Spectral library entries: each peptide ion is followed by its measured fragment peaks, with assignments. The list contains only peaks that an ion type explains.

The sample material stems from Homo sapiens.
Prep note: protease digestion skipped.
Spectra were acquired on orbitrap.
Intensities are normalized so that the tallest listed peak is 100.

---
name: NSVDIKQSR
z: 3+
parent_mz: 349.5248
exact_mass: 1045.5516
mz: [84.04, 84.08, 86.10, 87.06, 88.04, 159.11, 169.10, 174.09, 175.12, 187.11, 202.08, 251.14, 262.15, 302.13, 307.69, 365.20, 372.20, 373.18, 390.21, 518.30, 631.39, 746.41, 845.49, 932.51]
rel: [7, 11, 29, 30, 10, 26, 13, 8, 9, 7, 4, 8, 15, 6, 7, 9, 4, 7, 57, 80, 88, 100, 15, 11]
label: ["immonium Q-NH3", "immonium K-NH3", "immonium L/I", "a1", "immonium D", "internal SV-CO", "internal SV-H2O", "a2", "y1", "internal SV", "b2", "y4-NH3++", "y2", "internal SVD", "y5-NH3++", "y6-NH3++", "y3-H2O", "y3-NH3", "y3", "y4", "y5", "y6", "y7", "y8"]
How sure: almost certain